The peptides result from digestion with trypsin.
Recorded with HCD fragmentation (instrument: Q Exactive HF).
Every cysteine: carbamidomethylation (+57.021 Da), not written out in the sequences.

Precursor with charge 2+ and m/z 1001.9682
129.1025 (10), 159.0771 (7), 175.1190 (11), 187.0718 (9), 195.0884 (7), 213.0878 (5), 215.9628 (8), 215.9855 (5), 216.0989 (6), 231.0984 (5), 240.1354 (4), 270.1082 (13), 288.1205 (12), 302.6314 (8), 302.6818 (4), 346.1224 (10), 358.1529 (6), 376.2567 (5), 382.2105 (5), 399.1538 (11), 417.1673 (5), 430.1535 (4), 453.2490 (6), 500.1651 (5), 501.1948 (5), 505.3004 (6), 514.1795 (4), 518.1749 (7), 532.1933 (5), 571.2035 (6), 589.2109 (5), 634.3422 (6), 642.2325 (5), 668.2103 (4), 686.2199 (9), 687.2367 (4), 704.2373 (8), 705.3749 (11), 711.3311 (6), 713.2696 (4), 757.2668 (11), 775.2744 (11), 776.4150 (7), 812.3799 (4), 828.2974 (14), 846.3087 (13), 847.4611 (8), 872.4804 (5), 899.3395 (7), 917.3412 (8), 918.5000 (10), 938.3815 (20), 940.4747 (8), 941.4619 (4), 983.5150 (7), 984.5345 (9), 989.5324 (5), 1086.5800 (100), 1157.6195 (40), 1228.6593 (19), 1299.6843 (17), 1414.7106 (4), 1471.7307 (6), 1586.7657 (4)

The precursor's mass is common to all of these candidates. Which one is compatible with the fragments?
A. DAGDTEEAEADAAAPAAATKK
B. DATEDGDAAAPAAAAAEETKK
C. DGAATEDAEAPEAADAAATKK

B, namely DATEDGDAAAPAAAAAEETKK. In terms of matched b and y ions, the counts are 4 for A, 24 for B and 1 for C.

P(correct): 0.99
Assigned peaks: {"129.1025": "y1-H2O", "159.0771": "a2", "187.0718": "b2", "213.0878": "int TE-H2O", "231.0984": "int TE", "240.1354": "int AAP", "270.1082": "b3-H2O", "288.1205": "b3", "346.1224": "int TED", "376.2567": "y3", "382.2105": "int PAAAA", "399.1538": "b4-H2O", "417.1673": "b4", "453.2490": "int PAAAAA", "505.3004": "y4", "514.1795": "b5-H2O", "532.1933": "b5", "571.2035": "b6-H2O", "589.2109": "b6", "634.3422": "y5", "686.2199": "b7-H2O", "704.2373": "b7", "705.3749": "y6", "757.2668": "b8-H2O", "775.2744": "b8", "776.4150": "y7", "828.2974": "b9-H2O", "846.3087": "b9", "847.4611": "y8", "899.3395": "b10-H2O", "917.3412": "b10", "918.5000": "y9", "989.5324": "y10", "1086.5800": "y11", "1157.6195": "y12", "1228.6593": "y13", "1299.6843": "y14", "1414.7106": "y15", "1471.7307": "y16", "1586.7657": "y17"}